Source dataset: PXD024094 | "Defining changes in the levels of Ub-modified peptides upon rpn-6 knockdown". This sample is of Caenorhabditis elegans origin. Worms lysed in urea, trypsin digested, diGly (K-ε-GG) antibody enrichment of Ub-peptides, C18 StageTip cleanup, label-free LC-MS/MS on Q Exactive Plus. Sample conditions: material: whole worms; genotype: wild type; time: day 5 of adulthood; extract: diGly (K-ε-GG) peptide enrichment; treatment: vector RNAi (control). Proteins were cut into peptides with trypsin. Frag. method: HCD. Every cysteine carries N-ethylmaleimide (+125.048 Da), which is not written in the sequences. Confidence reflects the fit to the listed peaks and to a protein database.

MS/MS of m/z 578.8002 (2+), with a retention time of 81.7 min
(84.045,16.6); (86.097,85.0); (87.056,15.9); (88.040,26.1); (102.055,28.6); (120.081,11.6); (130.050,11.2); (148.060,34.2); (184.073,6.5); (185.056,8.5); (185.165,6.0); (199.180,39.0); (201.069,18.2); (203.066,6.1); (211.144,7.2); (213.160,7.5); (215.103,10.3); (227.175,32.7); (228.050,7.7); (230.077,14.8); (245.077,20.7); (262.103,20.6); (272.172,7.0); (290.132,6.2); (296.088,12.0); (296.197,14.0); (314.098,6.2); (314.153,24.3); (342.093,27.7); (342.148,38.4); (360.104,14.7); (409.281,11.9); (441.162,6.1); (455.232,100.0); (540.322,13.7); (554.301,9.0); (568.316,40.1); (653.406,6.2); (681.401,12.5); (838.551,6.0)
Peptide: LLCIIVDNE (almost certain)
Modified residues: only the fixed ones
Precursor mass error: +1.1 ppm
Share of listed intensity explained: 79%
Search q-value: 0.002
Species: Caenorhabditis elegans
Peptide ends: one end was not made by the enzyme
Ion assignments:
* 148.060 = y1
* 262.103 = y2
* 227.175 = b2
* 455.232 = b3
* 568.316 = b4
* 681.401 = b5
* 130.050 = y1-H2O
* 245.077 = y2-NH3
* 360.104 = y3-NH3
* 199.180 = a2
* 540.322 = a4
* 653.406 = a5
* 185.165 = IV-CO internal
* 213.160 = IV internal
* 215.103 = VD internal
* 230.077 = DN internal
* 314.153 = LC-CO internal
* 342.148 = LC internal
* 554.301 = CIIV internal
* 84.045 = E-H2O immonium
* 86.097 = L/I immonium
* 87.056 = N immonium
* 88.040 = D immonium
* 102.055 = E immonium